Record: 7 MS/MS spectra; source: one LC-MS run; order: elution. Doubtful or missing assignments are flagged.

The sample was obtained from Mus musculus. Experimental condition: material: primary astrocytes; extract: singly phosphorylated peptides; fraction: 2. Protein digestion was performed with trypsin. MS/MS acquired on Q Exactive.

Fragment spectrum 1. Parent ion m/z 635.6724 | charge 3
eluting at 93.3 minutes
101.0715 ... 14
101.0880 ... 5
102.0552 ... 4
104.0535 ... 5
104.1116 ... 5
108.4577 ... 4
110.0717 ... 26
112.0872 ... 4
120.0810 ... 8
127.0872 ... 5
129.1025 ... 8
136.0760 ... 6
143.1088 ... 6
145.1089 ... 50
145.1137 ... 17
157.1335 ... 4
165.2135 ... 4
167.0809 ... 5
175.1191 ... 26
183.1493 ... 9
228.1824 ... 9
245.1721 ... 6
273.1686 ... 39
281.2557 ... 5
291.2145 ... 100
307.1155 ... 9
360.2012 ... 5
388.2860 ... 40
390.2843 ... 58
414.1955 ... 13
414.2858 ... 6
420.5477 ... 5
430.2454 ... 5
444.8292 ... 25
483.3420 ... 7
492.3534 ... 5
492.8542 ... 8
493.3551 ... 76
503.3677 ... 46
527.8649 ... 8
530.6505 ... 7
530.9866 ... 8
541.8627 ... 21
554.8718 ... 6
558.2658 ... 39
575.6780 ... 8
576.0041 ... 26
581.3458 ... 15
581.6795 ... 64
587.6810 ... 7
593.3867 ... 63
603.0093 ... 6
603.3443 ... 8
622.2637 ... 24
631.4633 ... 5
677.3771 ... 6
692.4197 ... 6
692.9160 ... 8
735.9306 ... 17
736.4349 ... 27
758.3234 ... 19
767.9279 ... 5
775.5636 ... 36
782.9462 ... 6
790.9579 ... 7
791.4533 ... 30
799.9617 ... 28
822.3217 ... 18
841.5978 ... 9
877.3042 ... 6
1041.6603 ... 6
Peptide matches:
- [iTRAQ4plex]-QSM[Oxidation]DMS[Phospho]PIK[iTRAQ4plex]IVK[iTRAQ4plex] [near certain, 99%]
Modified residues: an iTRAQ 4-plex tag on the N-terminus, oxidation on M3, phosphorylation on S6, an iTRAQ 4-plex tag on K9 and an iTRAQ 4-plex tag on K12; Calculated monoisotopic mass: 1903.9878 Da; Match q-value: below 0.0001
Fragment annotation:
- 101.0715: imm. Q
- 104.0535: imm. M
- 145.1089: tag ion
- 245.1721: a1
- 273.1686: b1
- 291.2145: y1
- 360.2012: b2
- 388.2860: y4++
- 390.2843: y2
- 444.8292: y5++
- 483.3420: int(PIK[iTRAQ4plex])
- 493.3551: y6++
- 503.3677: y3
- 527.8649: y7-H3PO4++
- 558.2658: b4-CH4SO
- 593.3867: y8-H3PO4++
- 603.0093: precursor-H3PO4+++
- 603.3443: precursor-H3PO4+++ 13C
- 622.2637: b4
- 767.9279: y11-H3PO4++
- 775.5636: y4
- 822.3217: b6-H3PO4

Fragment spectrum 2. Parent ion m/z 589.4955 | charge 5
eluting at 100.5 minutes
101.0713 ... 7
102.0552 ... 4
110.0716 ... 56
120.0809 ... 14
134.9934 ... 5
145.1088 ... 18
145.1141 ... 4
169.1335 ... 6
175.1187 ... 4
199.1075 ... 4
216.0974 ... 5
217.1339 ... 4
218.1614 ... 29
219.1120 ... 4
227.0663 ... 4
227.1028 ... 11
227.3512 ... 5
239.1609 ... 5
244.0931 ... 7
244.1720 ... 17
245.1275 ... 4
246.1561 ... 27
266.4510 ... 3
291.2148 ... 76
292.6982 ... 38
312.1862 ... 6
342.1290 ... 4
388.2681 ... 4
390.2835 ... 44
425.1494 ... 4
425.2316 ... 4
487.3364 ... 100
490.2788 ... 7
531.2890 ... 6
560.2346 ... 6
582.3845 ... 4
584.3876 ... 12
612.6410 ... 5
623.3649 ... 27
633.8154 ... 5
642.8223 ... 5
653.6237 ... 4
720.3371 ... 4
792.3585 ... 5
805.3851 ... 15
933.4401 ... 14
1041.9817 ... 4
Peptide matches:
- [iTRAQ4plex]-TPFAEDQLHTVPERS[Phospho]PENSPPVK[iTRAQ4plex] [toss-up, 50%]
- [iTRAQ4plex]-TPFAEDQLHTVPERSPENS[Phospho]PPVK[iTRAQ4plex] [long shot, 35%]
- [iTRAQ4plex]-TPFAEDQLHT[Phospho]VPERSPENSPPVK[iTRAQ4plex] [long shot, 5%]
Fragment annotation under the best match:
- 101.0713: imm. Q
- 102.0552: imm. E
- 110.0716: imm. H
- 120.0809: imm. F
- 145.1088: tag ion
- 199.1075: int(PE-CO)
- 216.0974: int(DQ-CO)
- 217.1339: int(PF-CO)
- 218.1614: a1
- 219.1120: int(FA)
- 227.1028: int(PE)
- 244.0931: int(DQ)
- 244.1720: y3++
- 245.1275: int(PF)
- 246.1561: b1
- 291.2148: y1
- 292.6982: y4++
- 390.2835: y2
- 487.3364: y3
- 490.2788: b3
- 560.2346: int(PFAED)
- 584.3876: y4
- 633.8154: b10-H2O++
- 642.8223: b10++
- 720.3371: b17+++
- 805.3851: b6
- 933.4401: b7

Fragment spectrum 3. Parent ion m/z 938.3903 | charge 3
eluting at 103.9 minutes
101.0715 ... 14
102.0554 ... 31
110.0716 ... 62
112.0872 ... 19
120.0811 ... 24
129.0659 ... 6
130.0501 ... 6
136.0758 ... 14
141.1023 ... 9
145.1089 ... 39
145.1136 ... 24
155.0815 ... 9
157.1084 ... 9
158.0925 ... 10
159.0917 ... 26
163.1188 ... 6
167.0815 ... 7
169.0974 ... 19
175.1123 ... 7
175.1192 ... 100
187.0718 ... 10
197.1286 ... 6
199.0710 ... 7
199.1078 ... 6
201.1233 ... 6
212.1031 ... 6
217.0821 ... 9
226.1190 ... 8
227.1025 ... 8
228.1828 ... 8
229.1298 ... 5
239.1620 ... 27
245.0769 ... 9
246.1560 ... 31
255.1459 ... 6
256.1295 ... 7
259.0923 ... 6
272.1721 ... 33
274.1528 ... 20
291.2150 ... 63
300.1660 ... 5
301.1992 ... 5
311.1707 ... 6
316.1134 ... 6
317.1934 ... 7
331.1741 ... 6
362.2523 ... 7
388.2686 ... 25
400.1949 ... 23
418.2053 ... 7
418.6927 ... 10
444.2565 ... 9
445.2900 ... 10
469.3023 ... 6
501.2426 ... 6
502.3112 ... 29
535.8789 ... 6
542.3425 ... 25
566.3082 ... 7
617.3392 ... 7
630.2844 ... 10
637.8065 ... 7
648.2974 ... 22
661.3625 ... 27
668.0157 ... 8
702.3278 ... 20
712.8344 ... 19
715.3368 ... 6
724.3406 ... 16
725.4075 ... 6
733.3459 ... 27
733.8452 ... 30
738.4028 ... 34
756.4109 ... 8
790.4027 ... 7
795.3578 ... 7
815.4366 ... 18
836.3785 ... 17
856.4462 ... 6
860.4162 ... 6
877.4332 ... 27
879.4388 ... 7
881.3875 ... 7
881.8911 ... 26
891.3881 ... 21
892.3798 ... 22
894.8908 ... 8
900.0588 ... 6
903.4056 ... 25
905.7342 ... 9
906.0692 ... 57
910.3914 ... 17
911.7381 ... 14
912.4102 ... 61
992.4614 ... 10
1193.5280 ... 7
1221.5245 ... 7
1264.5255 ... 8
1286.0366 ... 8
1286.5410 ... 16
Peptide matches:
- [iTRAQ4plex]-EGSTEFDWGDETS[Phospho]RDSEASSVAAR [toss-up, 60%]
- [iTRAQ4plex]-EGSTEFDWGDET[Phospho]SRDSEASSVAAR [long shot, 35%]
Fragment annotation under the best match:
- 102.0554: imm. E
- 112.0872: imm. R-NH3
- 120.0811: imm. F
- 145.1089: tag ion
- 157.1084: y1-H2O
- 158.0925: y1-NH3
- 159.0917: imm. W
- 175.1192: y1
- 229.1298: y2-NH3
- 246.1560: y2
- 274.1528: b1
- 300.1660: y3-NH3
- 317.1934: y3
- 331.1741: b2
- 400.1949: b3-H2O
- 418.2053: b3
- 501.2426: b4-H2O
- 630.2844: b5-H2O
- 648.2974: b5
- 661.3625: y7
- 724.3406: y14-H3PO4++
- 790.4027: y8
- 795.3578: b6
- 860.4162: y9-NH3
- 877.4332: y9
- 892.3798: b7-H2O
- 903.4056: y17-H3PO4++
- 905.7342: precursor-H3PO4+++
- 910.3914: b7
- 992.4614: y10
- 1221.5245: y23-H3PO4++

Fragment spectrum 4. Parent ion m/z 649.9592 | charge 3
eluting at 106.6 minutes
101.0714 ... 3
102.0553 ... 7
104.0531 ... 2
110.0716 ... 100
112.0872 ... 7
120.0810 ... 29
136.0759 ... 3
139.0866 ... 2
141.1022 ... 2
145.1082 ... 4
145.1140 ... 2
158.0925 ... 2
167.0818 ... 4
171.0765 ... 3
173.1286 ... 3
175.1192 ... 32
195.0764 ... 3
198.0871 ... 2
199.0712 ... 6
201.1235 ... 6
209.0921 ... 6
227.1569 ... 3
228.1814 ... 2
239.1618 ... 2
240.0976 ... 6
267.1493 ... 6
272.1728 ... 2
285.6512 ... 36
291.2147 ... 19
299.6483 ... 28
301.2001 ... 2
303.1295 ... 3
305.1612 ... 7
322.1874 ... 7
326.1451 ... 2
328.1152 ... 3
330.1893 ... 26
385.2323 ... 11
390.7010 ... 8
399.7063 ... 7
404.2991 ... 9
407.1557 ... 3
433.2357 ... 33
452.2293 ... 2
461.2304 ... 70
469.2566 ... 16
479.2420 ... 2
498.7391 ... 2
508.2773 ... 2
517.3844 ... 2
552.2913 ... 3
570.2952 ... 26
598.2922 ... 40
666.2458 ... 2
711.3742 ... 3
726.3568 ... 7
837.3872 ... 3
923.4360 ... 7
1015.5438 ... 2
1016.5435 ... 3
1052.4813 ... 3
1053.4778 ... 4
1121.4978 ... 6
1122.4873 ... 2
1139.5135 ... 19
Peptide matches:
- [iTRAQ4plex]-ANMHISES[Phospho]QQEFFR [likely, 75%]
- [iTRAQ4plex]-ANMHISES[Phospho]QEQFFR [long shot, 10%]
- [iTRAQ4plex]-ANMHIS[Phospho]ESQQEFFR [long shot, 10%]
Fragment annotation under the best match:
- 101.0714: imm. Q
- 102.0553: imm. E
- 104.0531: imm. M
- 110.0716: imm. H
- 112.0872: imm. R-NH3
- 120.0810: imm. F
- 145.1082: tag ion
- 158.0925: y1-NH3
- 173.1286: int(IS-CO)
- 175.1192: y1
- 201.1235: int(IS)
- 299.6483: b4++
- 305.1612: y2-NH3
- 322.1874: y2
- 330.1893: b2
- 390.7010: b6-H2O++
- 399.7063: b6++
- 433.2357: a3
- 452.2293: y3-NH3
- 461.2304: b3
- 469.2566: y3
- 498.7391: b8-H3PO4++
- 570.2952: a4
- 598.2922: b4
- 711.3742: b5
- 726.3568: y5
- 837.3872: y6-NH3
- 923.4360: y7-H3PO4
- 1052.4813: y8-H3PO4
- 1053.4778: y8-H3PO4 13C
- 1139.5135: y9-H3PO4

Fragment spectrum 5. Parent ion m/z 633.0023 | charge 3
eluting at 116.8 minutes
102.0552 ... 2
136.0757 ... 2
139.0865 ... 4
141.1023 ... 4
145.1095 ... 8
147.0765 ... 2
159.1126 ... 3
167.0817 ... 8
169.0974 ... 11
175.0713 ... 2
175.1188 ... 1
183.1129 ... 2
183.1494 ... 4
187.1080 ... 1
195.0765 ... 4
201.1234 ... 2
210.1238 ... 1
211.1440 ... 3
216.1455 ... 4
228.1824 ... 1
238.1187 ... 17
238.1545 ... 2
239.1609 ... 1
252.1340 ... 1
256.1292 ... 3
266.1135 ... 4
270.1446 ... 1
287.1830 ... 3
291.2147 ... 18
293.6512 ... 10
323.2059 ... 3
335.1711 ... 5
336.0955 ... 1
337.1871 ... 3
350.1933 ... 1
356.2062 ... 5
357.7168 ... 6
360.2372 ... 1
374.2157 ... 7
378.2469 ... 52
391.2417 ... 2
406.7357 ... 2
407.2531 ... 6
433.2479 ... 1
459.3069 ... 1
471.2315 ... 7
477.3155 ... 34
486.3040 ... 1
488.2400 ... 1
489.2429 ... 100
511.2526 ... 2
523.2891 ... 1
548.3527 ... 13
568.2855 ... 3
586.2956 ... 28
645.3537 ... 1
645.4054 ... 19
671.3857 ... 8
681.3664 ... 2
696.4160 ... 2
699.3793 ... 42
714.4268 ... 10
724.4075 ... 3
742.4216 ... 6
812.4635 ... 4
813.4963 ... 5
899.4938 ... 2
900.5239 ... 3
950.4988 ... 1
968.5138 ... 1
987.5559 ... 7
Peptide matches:
- [iTRAQ4plex]-AASDPLLSSVS[Phospho]PAVSK[iTRAQ4plex] [near certain, 99%]
Modified residues: an iTRAQ 4-plex tag on the N-terminus, phosphorylation on S11 and an iTRAQ 4-plex tag on K16; Calculated monoisotopic mass: 1895.9849 Da
Fragment annotation:
- 141.1023: int(PA-CO)
- 145.1095: tag ion
- 147.0765: int(SS-CO)
- 159.1126: int(SV-CO)
- 169.0974: int(PA)
- 175.0713: int(SS)
- 183.1129: int(LS-H2O)
- 183.1494: int(PL-CO)
- 187.1080: int(SV)
- 201.1234: int(LS)
- 211.1440: int(PL)
- 216.1455: b1
- 239.1609: y3++
- 287.1830: b2
- 291.2147: y1
- 323.2059: y5++
- 336.0955: int(S[Phospho]PA)
- 356.2062: b3-H2O
- 357.7168: y6-H3PO4++
- 360.2372: y2-H2O
- 374.2157: b3
- 378.2469: y2
- 407.2531: y7-H3PO4++
- 459.3069: y3-H2O
- 471.2315: b4-H2O
- 477.3155: y3
- 489.2429: b4
- 548.3527: y4
- 568.2855: b5-H2O
- 586.2956: b5
- 645.4054: y5
- 671.3857: a6
- 681.3664: b6-H2O
- 699.3793: b6
- 714.4268: y6-H3PO4
- 812.4635: b7
- 813.4963: y7-H3PO4
- 899.4938: b8
- 900.5239: y8-H3PO4
- 968.5138: b9-H2O
- 987.5559: y9-H3PO4

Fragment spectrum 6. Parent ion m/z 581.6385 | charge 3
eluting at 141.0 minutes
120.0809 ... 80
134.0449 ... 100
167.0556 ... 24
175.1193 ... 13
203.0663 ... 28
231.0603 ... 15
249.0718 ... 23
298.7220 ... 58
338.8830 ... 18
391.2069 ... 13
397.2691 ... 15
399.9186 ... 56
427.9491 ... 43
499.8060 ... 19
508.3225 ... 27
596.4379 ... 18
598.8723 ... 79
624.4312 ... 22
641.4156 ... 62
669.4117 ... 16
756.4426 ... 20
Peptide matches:
- [iTRAQ4plex]-RLPIFSRLS[Phospho]ISDD [toss-up, 55%]
- [iTRAQ4plex]-RLPIFS[Phospho]RLSISDD [long shot, 30%]
Fragment annotation under the best match:
- 120.0809: imm. F
- 134.0449: y1
- 203.0663: int(SD)
- 231.0603: y2-H2O
- 249.0718: y2
- 391.2069: int(FSR)
- 397.2691: b2-NH3
- 596.4379: a4
- 598.8723: b9-H3PO4++
- 624.4312: b4
- 756.4426: b12-H3PO4++

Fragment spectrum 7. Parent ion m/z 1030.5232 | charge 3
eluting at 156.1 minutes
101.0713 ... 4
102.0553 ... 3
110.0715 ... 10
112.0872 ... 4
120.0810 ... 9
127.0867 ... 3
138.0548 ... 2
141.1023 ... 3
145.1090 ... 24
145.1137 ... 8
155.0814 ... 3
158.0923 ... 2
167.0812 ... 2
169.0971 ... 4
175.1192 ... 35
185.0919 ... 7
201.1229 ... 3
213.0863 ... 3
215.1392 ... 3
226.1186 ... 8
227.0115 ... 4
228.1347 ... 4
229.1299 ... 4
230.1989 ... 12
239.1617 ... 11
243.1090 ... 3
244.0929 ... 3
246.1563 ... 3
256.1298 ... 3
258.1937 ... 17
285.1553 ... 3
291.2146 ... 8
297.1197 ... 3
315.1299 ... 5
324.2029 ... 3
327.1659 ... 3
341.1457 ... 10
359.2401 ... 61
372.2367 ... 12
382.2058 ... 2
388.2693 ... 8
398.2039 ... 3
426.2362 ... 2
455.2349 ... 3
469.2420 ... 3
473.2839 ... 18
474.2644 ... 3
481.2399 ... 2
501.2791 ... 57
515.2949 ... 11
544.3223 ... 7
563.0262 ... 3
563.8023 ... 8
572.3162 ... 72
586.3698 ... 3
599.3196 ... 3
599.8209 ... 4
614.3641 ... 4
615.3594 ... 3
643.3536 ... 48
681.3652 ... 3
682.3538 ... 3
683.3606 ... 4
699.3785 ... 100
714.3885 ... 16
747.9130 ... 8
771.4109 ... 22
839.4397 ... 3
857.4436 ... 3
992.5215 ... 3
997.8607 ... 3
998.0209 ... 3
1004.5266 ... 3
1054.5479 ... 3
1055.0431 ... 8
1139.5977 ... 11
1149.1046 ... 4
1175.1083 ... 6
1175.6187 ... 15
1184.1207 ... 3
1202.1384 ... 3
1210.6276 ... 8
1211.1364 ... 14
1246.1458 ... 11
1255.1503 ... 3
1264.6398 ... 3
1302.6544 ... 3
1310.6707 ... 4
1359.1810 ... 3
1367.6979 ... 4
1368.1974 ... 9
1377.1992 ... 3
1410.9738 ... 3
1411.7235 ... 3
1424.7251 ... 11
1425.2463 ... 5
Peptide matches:
- [iTRAQ4plex]-LNEAAAGLNQAATELVQASRGT[Phospho]PQDLAR [toss-up, 50%]
- [iTRAQ4plex]-LNEAAAGLNQAATELVQAS[Phospho]RGTPQDLAR [toss-up, 40%]
- [iTRAQ4plex]-LNEAAAGLNQAAT[Phospho]ELVQASRGTPQDLAR [long shot, 10%]
Fragment annotation under the best match:
- 101.0713: imm. Q
- 102.0553: imm. E
- 112.0872: imm. R-NH3
- 145.1090: tag ion
- 158.0923: y1-NH3
- 175.1192: y1
- 226.1186: int(PQ)
- 228.1347: int(LN)
- 229.1299: y2-NH3
- 230.1989: a1
- 243.1090: int(NQ)
- 244.0929: int(NE)
- 246.1563: y2
- 258.1937: b1
- 285.1553: int(GLN)
- 297.1197: int(NEA-H2O)
- 315.1299: int(NEA)
- 341.1457: int(PQD)
- 359.2401: y3
- 372.2367: b2
- 473.2839: a3
- 474.2644: y4
- 501.2791: b3
- 544.3223: a4
- 572.3162: b4
- 615.3594: a5
- 643.3536: b5
- 681.3652: y6-H2O
- 682.3538: y6-NH3
- 699.3785: y6
- 714.3885: b6
- 771.4109: b7
- 839.4397: y8-H3PO4
- 997.8607: precursor-H3PO4+++
- 1054.5479: y20-H3PO4++
- 1139.5977: y22-H3PO4++
- 1175.1083: y23-H3PO4++
- 1175.6187: y23-H3PO4++ 13C
- 1210.6276: y24-H3PO4++
- 1211.1364: y24-H3PO4++ 13C
- 1246.1458: y25-H3PO4++
- 1310.6707: y26-H3PO4++
- 1367.6979: y27-H3PO4++
- 1368.1974: y27-H3PO4++ 13C